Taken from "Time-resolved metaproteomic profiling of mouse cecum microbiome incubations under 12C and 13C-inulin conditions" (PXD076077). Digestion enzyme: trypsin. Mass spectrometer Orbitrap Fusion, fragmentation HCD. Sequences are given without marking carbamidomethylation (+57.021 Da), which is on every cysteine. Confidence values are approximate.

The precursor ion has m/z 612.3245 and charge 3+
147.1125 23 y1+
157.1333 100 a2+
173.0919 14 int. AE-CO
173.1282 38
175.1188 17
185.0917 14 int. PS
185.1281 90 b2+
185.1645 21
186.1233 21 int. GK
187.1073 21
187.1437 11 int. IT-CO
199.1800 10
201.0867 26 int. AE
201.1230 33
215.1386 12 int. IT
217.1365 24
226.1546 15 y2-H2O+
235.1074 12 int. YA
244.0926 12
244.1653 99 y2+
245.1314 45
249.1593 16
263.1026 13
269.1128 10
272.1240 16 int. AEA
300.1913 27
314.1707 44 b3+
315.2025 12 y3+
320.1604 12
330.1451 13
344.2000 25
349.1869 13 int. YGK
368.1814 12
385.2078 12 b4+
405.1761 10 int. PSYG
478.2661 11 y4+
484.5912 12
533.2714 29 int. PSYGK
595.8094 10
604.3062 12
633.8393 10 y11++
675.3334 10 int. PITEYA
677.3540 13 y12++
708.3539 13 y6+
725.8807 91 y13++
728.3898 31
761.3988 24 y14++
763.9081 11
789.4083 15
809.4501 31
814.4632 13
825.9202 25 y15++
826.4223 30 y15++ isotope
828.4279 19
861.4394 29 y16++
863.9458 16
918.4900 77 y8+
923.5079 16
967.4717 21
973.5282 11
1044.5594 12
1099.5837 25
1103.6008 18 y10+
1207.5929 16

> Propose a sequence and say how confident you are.
LAEAPSYGKPITEYAPK (prob. 0.99)